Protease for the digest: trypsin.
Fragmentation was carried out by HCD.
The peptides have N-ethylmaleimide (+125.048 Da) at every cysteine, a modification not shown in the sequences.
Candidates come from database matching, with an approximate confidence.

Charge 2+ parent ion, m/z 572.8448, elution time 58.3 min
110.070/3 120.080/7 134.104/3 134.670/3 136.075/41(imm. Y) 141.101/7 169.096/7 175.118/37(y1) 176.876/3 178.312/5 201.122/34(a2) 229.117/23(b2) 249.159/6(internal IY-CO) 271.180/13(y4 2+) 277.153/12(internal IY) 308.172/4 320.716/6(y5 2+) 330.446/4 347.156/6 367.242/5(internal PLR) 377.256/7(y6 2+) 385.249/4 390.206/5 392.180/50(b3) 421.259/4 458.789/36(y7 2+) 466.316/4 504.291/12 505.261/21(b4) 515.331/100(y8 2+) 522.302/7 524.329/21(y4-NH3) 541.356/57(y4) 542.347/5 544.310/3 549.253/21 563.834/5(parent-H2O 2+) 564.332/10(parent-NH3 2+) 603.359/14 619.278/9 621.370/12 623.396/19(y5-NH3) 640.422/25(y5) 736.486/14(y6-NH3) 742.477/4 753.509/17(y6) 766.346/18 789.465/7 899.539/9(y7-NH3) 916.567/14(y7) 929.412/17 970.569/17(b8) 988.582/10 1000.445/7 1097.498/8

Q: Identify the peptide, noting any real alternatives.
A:
1. DIYIVPLRR, firm, 99%
Probable second peptide in the scan: HAVITVPAYFNDSQR (3+, m/z 573.29): b3 308.172, y3 390.206, b5 522.302, y5 619.278, b6 621.370, y6 766.346, y7 929.412, y8 1000.445, y9 1097.498